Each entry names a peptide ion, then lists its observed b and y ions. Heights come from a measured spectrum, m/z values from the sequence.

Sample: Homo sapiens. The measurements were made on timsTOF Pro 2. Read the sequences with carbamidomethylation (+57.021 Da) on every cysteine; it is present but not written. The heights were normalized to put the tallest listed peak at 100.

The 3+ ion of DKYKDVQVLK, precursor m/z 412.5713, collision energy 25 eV
407.19; 39 <b(3)>
415.26; 33 <y(7)²⁺>
487.32; 100 <y(4)>
496.79; 62 <y(8)²⁺>
586.39; 39 <y(5)>
701.42; 86 <y(6)>

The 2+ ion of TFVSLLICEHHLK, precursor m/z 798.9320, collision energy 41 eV
249.12; 83 <b(2)>
548.31; 67 <b(5)>
663.36; 83 <y(5)>
823.39; 70 <y(6)>
1049.56; 17 <y(8)>
1162.64; 15 <y(9)>
1249.67; 100 <y(10)>

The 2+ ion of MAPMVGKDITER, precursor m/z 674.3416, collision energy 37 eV
431.18; 19 <b(4)>
633.32; 54 <y(5)>
761.42; 60 <y(6)>
818.44; 49 <y(7)>
917.51; 100 <y(8)>
1145.60; 74 <y(10)>

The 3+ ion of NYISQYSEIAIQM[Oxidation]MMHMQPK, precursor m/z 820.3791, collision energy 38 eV
244.17; 56 <y(2)>
278.11; 56 <b(2)>
372.22; 33 <y(3)>
391.20; 100 <b(3)>
478.23; 42 <b(4)>
503.26; 37 <y(4)>
589.25; 14 <y(9)²⁺>
640.32; 16 <y(5)>
645.79; 34 <y(10)²⁺>
681.31; 22 <y(11)²⁺>
737.86; 7 <y(12)²⁺>
771.36; 7 <y(6)>
802.38; 46 <y(13)²⁺>
845.89; 29 <y(14)²⁺>
902.40; 33 <y(7)>
927.42; 25 <y(15)²⁺>
985.43; 14 <b(8)>
991.45; 72 <y(16)²⁺>
1034.97; 36 <y(17)²⁺>
1049.44; 17 <y(8)>
1091.51; 30 <y(18)²⁺>
1173.04; 6 <y(19)²⁺>
1177.50; 31 <y(9)>
1290.58; 37 <y(10)>
1361.62; 49 <y(11)>
1410.69; 22 <b(12)>
1474.70; 7 <y(12)>

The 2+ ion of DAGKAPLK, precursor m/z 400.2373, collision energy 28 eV
260.20; 18 <y(2)>
357.25; 59 <y(3)>
372.19; 47 <b(4)>
428.29; 100 <y(4)>
443.22; 32 <b(5)>
540.28; 51 <b(6)>
556.38; 10 <y(5)>
613.40; 11 <y(6)>
684.44; 46 <y(7)>

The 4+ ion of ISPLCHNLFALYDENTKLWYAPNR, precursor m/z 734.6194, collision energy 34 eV
386.21; 49 <y(3)>
524.29; 60 <y(8)²⁺>
577.29; 29 <b(10)²⁺>
620.32; 13 <y(5)>
633.84; 23 <b(11)²⁺>
753.87; 100 <y(12)²⁺>
806.39; 66 <y(6)>
822.39; 23 <b(7)>
891.94; 50 <y(14)²⁺>
919.48; 12 <y(7)>
927.46; 69 <y(15)²⁺>
1114.56; 12 <y(18)²⁺>
1148.62; 43 <y(9)>
1153.58; 23 <b(10)>

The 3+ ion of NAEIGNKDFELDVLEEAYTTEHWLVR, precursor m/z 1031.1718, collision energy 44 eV
315.13; 27 <b(3)>
355.71; 80 <y(5)²⁺>
387.27; 58 <y(3)>
428.21; 75 <b(4)>
470.75; 65 <y(7)²⁺>
521.28; 73 <y(8)²⁺>
559.76; 72 <b(10)²⁺>
573.35; 47 <y(4)>
599.28; 22 <b(6)>
602.81; 54 <y(9)²⁺>
616.30; 33 <b(11)²⁺>
638.33; 10 <y(10)²⁺>
673.81; 56 <b(12)²⁺>
702.85; 34 <y(11)²⁺>
710.41; 39 <y(5)>
723.35; 67 <b(13)²⁺>
767.37; 23 <y(12)²⁺>
779.89; 36 <b(14)²⁺>
823.91; 21 <y(13)²⁺>
839.45; 43 <y(6)>
842.40; 23 <b(8)>
844.41; 12 <b(15)²⁺>
873.45; 79 <y(14)²⁺>
908.93; 42 <b(16)²⁺>
940.50; 20 <y(7)>
989.47; 61 <b(9)>
1041.55; 10 <y(8)>
1076.51; 23 <b(19)²⁺>
1118.51; 54 <b(10)>
1125.56; 92 <y(18)²⁺>
1183.07; 45 <y(19)²⁺>
1204.61; 22 <y(9)>
1247.12; 27 <y(20)²⁺>
1260.08; 38 <b(22)²⁺>
1275.65; 27 <y(10)>
1304.14; 100 <y(21)²⁺>
1332.65; 34 <y(22)²⁺>
1346.62; 41 <b(12)>
1389.19; 11 <y(23)²⁺>
1404.69; 48 <y(11)>
1409.66; 22 <b(24)²⁺>
1445.69; 12 <b(13)>
1533.73; 27 <y(12)>
1558.77; 10 <b(14)>
1646.82; 43 <y(13)>

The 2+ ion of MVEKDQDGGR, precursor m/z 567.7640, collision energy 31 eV
289.16; 95 <y(3)>
404.19; 100 <y(4)>
532.25; 48 <y(5)>
603.28; 83 <b(5)>
647.27; 57 <y(6)>
775.37; 18 <y(7)>
846.37; 100 <b(7)>
904.41; 82 <y(8)>
1003.48; 55 <y(9)>

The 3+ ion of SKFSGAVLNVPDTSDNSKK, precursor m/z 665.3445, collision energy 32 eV
362.24; 22 <y(3)>
363.20; 31 <b(3)>
476.28; 36 <y(4)>
496.24; 100 <y(9)²⁺>
502.28; 48 <b(10)²⁺>
545.77; 22 <y(10)²⁺>
578.29; 22 <b(6)>
591.31; 42 <y(5)>
677.36; 19 <b(7)>
678.34; 9 <y(6)>
779.39; 9 <y(7)>
790.45; 52 <b(8)>
816.42; 39 <y(16)²⁺>
889.95; 9 <y(17)²⁺>
894.42; 33 <y(8)>
904.49; 9 <b(9)>
991.47; 94 <y(9)>
1204.58; 18 <y(11)>

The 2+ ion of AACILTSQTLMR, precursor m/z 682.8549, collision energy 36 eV
303.11; 59 <b(3)>
520.29; 38 <y(4)>
648.35; 53 <y(5)>
735.38; 76 <y(6)>
836.43; 100 <y(7)>
949.51; 41 <y(8)>
1059.55; 36 <b(10)>
1062.60; 32 <y(9)>
1222.63; 20 <y(10)>

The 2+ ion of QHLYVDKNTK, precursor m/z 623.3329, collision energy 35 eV
248.16; 81 <y(2)>
266.12; 67 <b(2)>
362.20; 64 <y(3)>
379.21; 50 <b(3)>
490.30; 26 <y(4)>
542.27; 20 <b(4)>
605.33; 100 <y(5)>
641.34; 21 <b(5)>
704.39; 74 <y(6)>
867.46; 42 <y(7)>
884.46; 18 <b(7)>
980.54; 87 <y(8)>
1099.55; 9 <b(9)>

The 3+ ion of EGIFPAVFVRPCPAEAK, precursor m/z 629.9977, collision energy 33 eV
300.16; 23 <b(3)>
418.23; 57 <y(4)>
514.27; 86 <y(9)²⁺>
515.28; 69 <y(5)>
587.81; 39 <y(10)²⁺>
637.34; 72 <y(11)²⁺>
672.86; 100 <y(12)²⁺>
675.31; 13 <y(6)>
721.38; 75 <y(13)²⁺>
772.37; 86 <y(7)>
794.92; 67 <y(14)²⁺>
1027.54; 21 <y(9)>
1174.60; 44 <y(10)>
1273.67; 10 <y(11)>
1344.71; 24 <y(12)>

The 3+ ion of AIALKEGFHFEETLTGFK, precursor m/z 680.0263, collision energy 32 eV
351.20; 56 <y(3)>
484.27; 13 <b(9)²⁺>
536.27; 81 <y(9)²⁺>
604.80; 37 <y(10)²⁺>
622.33; 14 <b(11)²⁺>
666.38; 33 <y(6)>
686.85; 15 <b(12)²⁺>
830.48; 29 <b(8)>
835.41; 100 <y(14)²⁺>
891.96; 76 <y(15)²⁺>
924.47; 29 <y(8)>
927.48; 77 <y(16)²⁺>
967.54; 13 <b(9)>
1071.54; 47 <y(9)>